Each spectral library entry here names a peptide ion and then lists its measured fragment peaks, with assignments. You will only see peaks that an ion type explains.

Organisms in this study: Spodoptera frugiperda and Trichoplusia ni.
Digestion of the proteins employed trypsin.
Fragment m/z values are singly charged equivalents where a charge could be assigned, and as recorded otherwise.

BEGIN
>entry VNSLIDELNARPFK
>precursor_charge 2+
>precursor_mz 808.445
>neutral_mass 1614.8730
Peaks
120.081 : 3 = immonium F, 129.102 : 3 = y1-H2O, 214.119 : 21 = b2, 283.141 : 18 = b3-H2O, 301.151 : 32 = b3, 315.168 : 5 = NSL internal, 391.237 : 6 = y3, 396.227 : 12 = b4-H2O, 732.422 : 11 = y6, 845.507 : 23 = y7,
974.541 : 21 = y8, 1072.522 : 5 = y9-NH3, 1089.566 : 100 = y9, 1185.631 : 4 = y10-NH3, 1202.652 : 47 = y10, 1315.742 : 4 = y11, 1402.780 : 23 = y12
END
Certainty: very high, 99%

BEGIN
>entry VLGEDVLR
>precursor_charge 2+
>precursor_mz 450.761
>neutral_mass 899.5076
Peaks
171.113 : 1 = LG internal, 175.119 : 6 = y1, 185.165 : 32 = a2, 213.160 : 7 = b2, 270.181 : 1 = b3, 271.177 : 3 = y2-NH3, 288.203 : 2 = y2, 302.098 : 4 = GED internal, 387.272 : 10 = y3, 401.168 : 2 = GEDV internal,
502.299 : 9 = y4, 631.341 : 5 = y5, 670.352 : 2 = y6-H2O, 671.336 : 2 = y6-NH3, 688.363 : 100 = y6, 801.448 : 29 = y7
END
Certainty: very high, 99%

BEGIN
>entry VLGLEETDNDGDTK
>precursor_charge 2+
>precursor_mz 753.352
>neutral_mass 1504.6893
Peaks
185.165 : 62 = a2, 213.160 : 35 = b2, 248.161 : 56 = y2, 270.181 : 36 = b3, 420.203 : 21 = y4, 535.235 : 26 = y5, 865.365 : 31 = y8, 994.397 : 32 = y9, 1123.445 : 54 = y10, 1293.541 : 100 = y12
END
Certainty: very high, 99%